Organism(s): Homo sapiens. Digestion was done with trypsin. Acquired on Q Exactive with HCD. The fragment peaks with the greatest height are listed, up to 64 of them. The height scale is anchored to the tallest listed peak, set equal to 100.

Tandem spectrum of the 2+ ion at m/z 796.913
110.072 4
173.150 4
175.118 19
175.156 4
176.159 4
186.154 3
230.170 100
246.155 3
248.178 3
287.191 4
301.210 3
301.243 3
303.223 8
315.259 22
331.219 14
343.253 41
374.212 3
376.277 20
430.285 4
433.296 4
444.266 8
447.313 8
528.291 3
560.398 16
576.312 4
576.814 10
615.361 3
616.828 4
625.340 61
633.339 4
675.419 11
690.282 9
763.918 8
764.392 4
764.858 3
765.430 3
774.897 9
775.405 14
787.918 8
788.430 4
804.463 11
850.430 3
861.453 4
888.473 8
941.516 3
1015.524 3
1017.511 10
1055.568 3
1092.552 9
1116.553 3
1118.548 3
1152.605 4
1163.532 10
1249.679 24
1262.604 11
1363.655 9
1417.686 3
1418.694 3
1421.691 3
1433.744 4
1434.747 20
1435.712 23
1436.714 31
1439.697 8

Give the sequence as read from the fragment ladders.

Neutral mass 1591.811 Da (precursor m/z 796.913, 2+).

y series, C-terminal residue first, counted from water plus a proton (19.018):
y1 175.118: +156.100 = R
y3 374.212: +199.094 = possibly A + Q
y5 576.312: +202.100 = a mass that would fit T + T
y ion 1163.532: +587.220 = a gap, not read here
y ion 1262.604: +99.072 = V
What is left from the last y ion to MH+: 330.21 = T with the terminal +229.16

b series, read from the N-terminus, beginning at a proton (1.007):
b1 331.219: +330.212 = T with the terminal +229.16
b2 430.285: +99.066 = V
b4 615.361: +185.076 = possibly A + N, or G + Q
b5 775.405: +160.044 = C(+57.02)
b6 888.473: +113.068 = L/I
b7 1017.511: +129.038 = E
b8 1118.548: +101.037 = T
b ion 1418.694: +300.146 = a gap, not read here
From the end of the b ladder to the whole peptide (MH+, less water): 156.11 = R

Joining the ladders at b 1118.548 and y 374.212: 101.07 = T

These steps get as far as (tmt)-TV{185.076}C(cam)LETT{199.094}R, leaving the gaps open. Read L as L or I.

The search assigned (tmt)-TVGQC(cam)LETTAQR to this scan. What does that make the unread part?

185.076 = GQ (calculated 185.080)
199.094 = AQ (calculated 199.096)
Whole peptide: calculated 1591.819 Da, measured 1591.811.

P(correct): 90%
Annotation: y1 175.118, whole tag 230.170, a1 303.223, b1 331.219, y3 374.212, b2 430.285, y5 576.312, b4 615.361, b5 775.405, precursor-H2O^2 787.918, b6 888.473, b7 1017.511, b8 1118.548, y10 1163.532, y11 1262.604, b11 1418.694